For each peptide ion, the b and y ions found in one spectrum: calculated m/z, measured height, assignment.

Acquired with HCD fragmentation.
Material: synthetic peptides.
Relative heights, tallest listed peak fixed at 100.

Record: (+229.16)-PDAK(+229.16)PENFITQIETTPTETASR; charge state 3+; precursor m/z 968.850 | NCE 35
175.119 (12) [y1]; 333.188 (3) [y3]; 381.193 (1) [y7++]; 434.236 (12) [y4]
435.776 (13) [b4++]; 442.250 (1) [b2]; 484.302 (6) [b5++]; 548.824 (22) [b6++]
563.278 (4) [y5]; 605.845 (100) [b7++]; 664.326 (3) [y6]; 679.379 (73) [b8++]
735.922 (29) [b9++]; 761.379 (38) [y7]; 786.445 (18) [b10++]; 850.475 (14) [b11++]
862.427 (13) [y8]; 870.545 (17) [b4]; 963.474 (35) [y9]; 1092.517 (52) [y10]
1096.640 (5) [b6]; 1205.601 (29) [y11]; 1210.683 (13) [b7]; 1333.659 (14) [y12]
1357.752 (9) [b8]; 1434.707 (35) [y13]; 1470.836 (4) [b9]

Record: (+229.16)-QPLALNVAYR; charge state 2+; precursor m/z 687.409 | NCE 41
175.119 (42) [y1]; 338.182 (3) [y2]; 358.229 (76) [b1]; 409.219 (7) [y3]
455.282 (5) [b2]; 508.288 (7) [y4]; 568.366 (20) [b3]; 622.331 (7) [y5]
639.403 (35) [b4]; 735.415 (8) [y6]; 752.487 (20) [b5]; 806.452 (14) [y7]
866.530 (30) [b6]; 919.536 (10) [y8]; 965.598 (8) [b7]; 1016.589 (100) [y9]
1036.635 (5) [b8]

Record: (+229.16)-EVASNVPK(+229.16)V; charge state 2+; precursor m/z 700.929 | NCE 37
359.213 (45) [b1]; 458.281 (26) [b2]; 475.344 (4) [y2]; 529.318 (19) [b3]
572.397 (100) [y3]; 616.350 (13) [b4]; 642.390 (17) [b8++]; 671.465 (10) [y4]
730.393 (47) [b5]; 785.508 (6) [y5]; 829.462 (41) [b6]; 872.540 (10) [y6]
943.577 (11) [y7]; 1042.646 (7) [y8]

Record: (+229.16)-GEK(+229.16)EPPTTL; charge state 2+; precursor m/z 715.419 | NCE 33
233.150 (6) [y2]; 287.192 (3) [b1]; 416.234 (12) [b2]; 431.250 (8) [y4]
451.771 (100) [b4++]; 500.297 (54) [b5++]; 528.303 (93) [y5]; 548.824 (9) [b6++]
599.348 (76) [b7++]; 649.871 (71) [b8++]; 773.492 (7) [b3]; 902.535 (61) [b4]
999.588 (2) [b5]; 1014.603 (6) [y7]; 1143.646 (3) [y8]; 1197.688 (3) [b7]

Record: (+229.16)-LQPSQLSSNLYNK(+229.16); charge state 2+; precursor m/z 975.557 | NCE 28
343.254 (39) [b1]; 376.276 (19) [y1]; 471.313 (100) [b2]; 490.319 (19) [y2]
568.366 (2) [b3]; 653.382 (15) [y3]; 655.398 (5) [b4]; 740.404 (8) [y11++]
766.466 (7) [y4]; 783.456 (10) [b5]; 804.433 (7) [y12++]; 880.509 (6) [y5]
896.540 (12) [b6]; 967.541 (46) [y6]; 983.572 (5) [b7]; 1054.573 (16) [y7]
1070.604 (3) [b8]; 1167.657 (6) [y8]; 1184.647 (4) [b9]; 1295.716 (3) [y9]
1297.731 (4) [b10]; 1460.795 (3) [b11]; 1479.800 (25) [y11]; 1574.838 (2) [b12]
1607.859 (3) [y12]